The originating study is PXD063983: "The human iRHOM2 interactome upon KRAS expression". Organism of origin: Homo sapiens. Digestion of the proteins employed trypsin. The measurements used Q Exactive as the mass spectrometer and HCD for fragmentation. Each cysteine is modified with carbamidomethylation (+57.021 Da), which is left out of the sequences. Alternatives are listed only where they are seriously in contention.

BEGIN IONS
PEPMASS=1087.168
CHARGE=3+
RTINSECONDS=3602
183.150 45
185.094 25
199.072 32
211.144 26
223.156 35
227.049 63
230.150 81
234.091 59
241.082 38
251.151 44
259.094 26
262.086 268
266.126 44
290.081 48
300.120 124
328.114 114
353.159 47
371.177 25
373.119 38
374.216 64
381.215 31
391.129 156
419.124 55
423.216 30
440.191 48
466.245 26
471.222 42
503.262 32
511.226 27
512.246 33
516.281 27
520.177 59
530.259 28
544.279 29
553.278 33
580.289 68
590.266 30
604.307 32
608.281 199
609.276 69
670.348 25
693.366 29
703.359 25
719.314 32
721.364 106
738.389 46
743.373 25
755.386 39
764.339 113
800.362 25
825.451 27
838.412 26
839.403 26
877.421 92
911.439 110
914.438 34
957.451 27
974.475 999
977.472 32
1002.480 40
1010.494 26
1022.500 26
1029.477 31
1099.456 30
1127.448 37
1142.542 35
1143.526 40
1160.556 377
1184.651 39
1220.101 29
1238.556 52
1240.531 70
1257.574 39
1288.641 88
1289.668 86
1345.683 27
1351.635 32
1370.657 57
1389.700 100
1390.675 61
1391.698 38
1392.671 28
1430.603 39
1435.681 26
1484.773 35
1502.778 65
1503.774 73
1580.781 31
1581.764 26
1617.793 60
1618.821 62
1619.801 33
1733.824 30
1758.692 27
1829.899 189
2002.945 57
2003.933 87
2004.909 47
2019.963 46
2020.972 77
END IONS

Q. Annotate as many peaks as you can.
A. 374.216 y(3) +QAR | 503.262 y(4) +E | 604.307 y(5) +T | 764.339 y(6) +C | 877.421 y(7) +I | 974.475 y(8) +P | 1160.556 y(9) +W | 1288.641 y(10) +K | 1389.700 y(11) +T | 1502.778 y(12) +I | 1829.899 y(15) +PDD | 2019.963 y(16) +W[Trp->Kynurenin] | 1010.494 y(16)++ | 1370.657 y(24)++ | 262.086 b(2) +TC | 391.129 b(3) +E | 520.177 b(4) +E | 1127.448 b(11) | 1240.531 b(12) +I | 1430.603 b(13) +W[Trp->Kynurenin] | 1143.526 b(20)++ | 957.451 y(8)-NH3 | 1142.542 y(9)-H2O | 1484.773 y(12)-H2O | 743.373 y(12)-NH3++ | 2002.945 y(16)-NH3 | 373.119 b(3)-H2O | 234.091 a(2) | 1099.456 a(11) | 183.150 PI-CO internal | 211.144 PI internal | 223.156 HI-CO internal | 230.150 TK internal | 241.082 EE-H2O internal | 251.151 HI internal | 259.094 EE internal | 266.126 GAH internal | 290.081 CE internal | 328.114 PDD internal | 353.159 SGAH internal | 371.177 PIC internal | 419.124 CEE internal | 471.222 PASSGA internal | 1503.774 y(12) M+1 | 2003.933 y(16)-NH3 M+1 | 2020.972 y(16) M+1

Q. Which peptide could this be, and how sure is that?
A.
1. TCEEPASSGAHIW[Trp->Kynurenin]PDDITKWPICTEQAR | 0.90

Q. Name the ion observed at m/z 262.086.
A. For m/z 262.086, the assignment is b(2): the first 2 residues (TC), charge 1+.

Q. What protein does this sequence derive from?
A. Inactive rhomboid protein 2 (RHBDF2, Q6PJF5), residues 555 to 582.

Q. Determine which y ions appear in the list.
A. y3, y4, y5, y6, y7, y8, y9, y10, y11, y12, y15, y16 and y24.